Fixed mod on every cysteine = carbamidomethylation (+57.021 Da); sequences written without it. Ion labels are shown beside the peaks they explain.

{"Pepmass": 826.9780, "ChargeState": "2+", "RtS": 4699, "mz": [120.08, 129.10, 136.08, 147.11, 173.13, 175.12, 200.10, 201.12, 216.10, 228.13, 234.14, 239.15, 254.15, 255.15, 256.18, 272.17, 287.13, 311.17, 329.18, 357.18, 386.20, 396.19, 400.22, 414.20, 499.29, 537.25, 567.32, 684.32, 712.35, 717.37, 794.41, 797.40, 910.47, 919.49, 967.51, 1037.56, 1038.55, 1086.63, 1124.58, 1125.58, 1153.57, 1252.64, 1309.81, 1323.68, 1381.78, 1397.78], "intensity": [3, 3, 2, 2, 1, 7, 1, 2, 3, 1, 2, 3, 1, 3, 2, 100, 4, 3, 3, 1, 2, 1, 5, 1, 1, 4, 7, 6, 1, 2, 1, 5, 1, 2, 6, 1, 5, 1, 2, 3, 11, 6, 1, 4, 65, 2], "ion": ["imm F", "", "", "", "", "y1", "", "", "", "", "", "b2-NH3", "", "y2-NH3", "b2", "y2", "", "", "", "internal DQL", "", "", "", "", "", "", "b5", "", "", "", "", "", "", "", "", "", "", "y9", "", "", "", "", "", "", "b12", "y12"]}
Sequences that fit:
1) VRPVDQLFVIVDPR | 90%
Modified residues: none | Monoisotopic mass: 1651.9410 Da | Cleavages seen: 4 of 13 | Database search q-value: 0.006 | Observed mass: 1651.941 Da | Residues whose order the peaks leave open: V1-R2, P3-D5, Q6-D12
Probable co-eluting peptide: ISQAVDAGIIFSTDSK/2 at m/z 826.44, with y1 147.11, b2 201.12, y2 234.14, b3 329.18, b4 400.22, b5 499.29, y5 537.25, y6 684.32, y7 797.40, y9 967.51, y10 1038.55, y11 1153.57, y12 1252.64, y13 1323.68

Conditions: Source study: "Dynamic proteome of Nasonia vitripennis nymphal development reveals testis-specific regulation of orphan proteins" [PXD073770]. Species sampled: Nasonia vitripennis. The digesting enzyme was trypsin. Instrument | Q Exactive HF.